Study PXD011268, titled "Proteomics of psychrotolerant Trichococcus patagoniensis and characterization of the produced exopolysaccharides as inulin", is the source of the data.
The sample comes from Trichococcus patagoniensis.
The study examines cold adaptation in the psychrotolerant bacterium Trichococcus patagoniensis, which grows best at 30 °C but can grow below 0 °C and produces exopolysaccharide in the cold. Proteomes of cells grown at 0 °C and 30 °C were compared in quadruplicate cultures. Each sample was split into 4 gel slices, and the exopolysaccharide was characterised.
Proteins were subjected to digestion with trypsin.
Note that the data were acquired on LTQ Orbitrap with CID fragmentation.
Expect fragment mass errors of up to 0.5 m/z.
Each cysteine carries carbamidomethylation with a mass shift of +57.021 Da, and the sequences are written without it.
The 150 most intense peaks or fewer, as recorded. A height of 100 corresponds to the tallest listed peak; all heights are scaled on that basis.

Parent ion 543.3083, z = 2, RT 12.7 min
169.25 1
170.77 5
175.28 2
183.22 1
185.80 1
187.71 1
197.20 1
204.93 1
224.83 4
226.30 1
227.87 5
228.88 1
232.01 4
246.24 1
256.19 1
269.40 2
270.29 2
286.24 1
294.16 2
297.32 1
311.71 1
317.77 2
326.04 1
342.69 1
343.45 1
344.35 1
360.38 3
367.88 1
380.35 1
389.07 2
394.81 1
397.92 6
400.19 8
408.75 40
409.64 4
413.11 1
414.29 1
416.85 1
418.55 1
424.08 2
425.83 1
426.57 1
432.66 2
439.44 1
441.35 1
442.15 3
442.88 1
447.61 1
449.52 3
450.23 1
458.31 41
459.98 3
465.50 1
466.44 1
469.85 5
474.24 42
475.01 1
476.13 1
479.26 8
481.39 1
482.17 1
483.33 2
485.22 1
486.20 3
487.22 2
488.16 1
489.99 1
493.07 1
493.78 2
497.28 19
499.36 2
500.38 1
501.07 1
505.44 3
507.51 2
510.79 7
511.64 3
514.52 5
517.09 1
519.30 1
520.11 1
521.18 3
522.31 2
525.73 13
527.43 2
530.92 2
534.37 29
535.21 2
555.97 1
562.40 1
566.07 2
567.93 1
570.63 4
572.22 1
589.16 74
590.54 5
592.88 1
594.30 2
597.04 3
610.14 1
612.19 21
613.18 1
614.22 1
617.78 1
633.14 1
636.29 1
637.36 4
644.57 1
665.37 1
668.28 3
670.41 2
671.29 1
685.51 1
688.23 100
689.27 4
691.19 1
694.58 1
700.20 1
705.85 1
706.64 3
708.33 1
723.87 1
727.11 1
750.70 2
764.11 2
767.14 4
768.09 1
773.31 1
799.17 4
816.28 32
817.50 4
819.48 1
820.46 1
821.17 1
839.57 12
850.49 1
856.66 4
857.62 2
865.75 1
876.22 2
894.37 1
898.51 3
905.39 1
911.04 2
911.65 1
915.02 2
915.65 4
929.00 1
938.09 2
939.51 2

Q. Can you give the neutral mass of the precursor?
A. 1084.602 Da; that is (m/z − 1.00728) times 2.

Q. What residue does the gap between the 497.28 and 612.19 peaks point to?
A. It works out to 114.91, which fits aspartate (D) (residue mass 115.03).

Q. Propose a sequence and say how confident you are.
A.
#1 GLVKVDNQGR (confident)

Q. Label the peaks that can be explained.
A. 232.01 y2, 408.75 y7^2+, 458.31 y8^2+, 474.24 y4, 479.26 b5-H2O, 497.28 b5, 534.37 precursor-H2O^2+, 589.16 y5, 612.19 b6, 613.18 b6 iso1, 688.23 y6, 689.27 y6 iso1, 816.28 y7

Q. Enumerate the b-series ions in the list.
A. b5 and b6.